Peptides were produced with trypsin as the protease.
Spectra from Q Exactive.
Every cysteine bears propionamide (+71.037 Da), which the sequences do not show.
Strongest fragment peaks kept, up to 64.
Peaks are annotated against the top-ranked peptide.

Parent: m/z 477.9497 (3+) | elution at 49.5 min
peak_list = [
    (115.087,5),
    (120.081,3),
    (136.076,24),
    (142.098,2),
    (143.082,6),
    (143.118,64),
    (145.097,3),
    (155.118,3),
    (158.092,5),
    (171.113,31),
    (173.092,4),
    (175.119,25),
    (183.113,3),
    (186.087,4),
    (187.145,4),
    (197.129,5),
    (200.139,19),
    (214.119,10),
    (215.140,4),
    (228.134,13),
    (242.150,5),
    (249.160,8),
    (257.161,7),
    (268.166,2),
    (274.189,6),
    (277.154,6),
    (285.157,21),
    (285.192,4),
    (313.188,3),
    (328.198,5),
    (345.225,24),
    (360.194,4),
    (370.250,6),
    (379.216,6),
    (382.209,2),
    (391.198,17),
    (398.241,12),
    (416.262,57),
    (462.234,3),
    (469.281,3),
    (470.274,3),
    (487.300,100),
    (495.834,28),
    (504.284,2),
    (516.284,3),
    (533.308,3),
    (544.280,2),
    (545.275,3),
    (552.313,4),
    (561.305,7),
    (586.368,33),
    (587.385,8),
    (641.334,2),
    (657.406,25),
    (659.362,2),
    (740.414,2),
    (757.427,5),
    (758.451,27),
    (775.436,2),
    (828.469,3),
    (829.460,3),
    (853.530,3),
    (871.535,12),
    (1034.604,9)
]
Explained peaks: 487.30 is y5; 143.12 is a2; 416.26 is y4; 586.37 is y6; 171.11 is b2; 758.45 is y8; 175.12 is y1; 657.41 is y7; 345.23 is y3; 136.08 is imm(Y); 285.16 is b3; 200.14 is int(NL-CO); 391.20 is int(NLY); 228.13 is int(NL); 398.24 is b4; 871.54 is y9; 214.12 is int(VN); 1034.60 is y10; 249.16 is int(LY-CO); 257.16 is a3; 561.31 is b5; 277.15 is int(LY); 274.19 is y2; 143.08 is int(AA); 328.20 is y3-NH3; 115.09 is int(AA-CO); 197.13 is int(LT-H2O); 242.15 is int(AVA); 757.43 is b7-H2O; 158.09 is y1-NH3; 187.15 is int(LT-CO); 173.09 is int(TA); 215.14 is int(LT); 145.10 is int(TA-CO); 828.47 is b8-H2O; 853.53 is y9-H2O; 533.31 is a5; 313.19 is int(AVAA); 470.27 is y5-NH3; 775.44 is b7; 544.28 is b5-NH3; 504.28 is int(NLYL)
Sequence: AVNLYLTAVAAAVR
Chance of being right: 0.99
Modified residues: none; Calculated mass: 1430.8245 Da; Error: +1.9 ppm; Matched intensity: 86%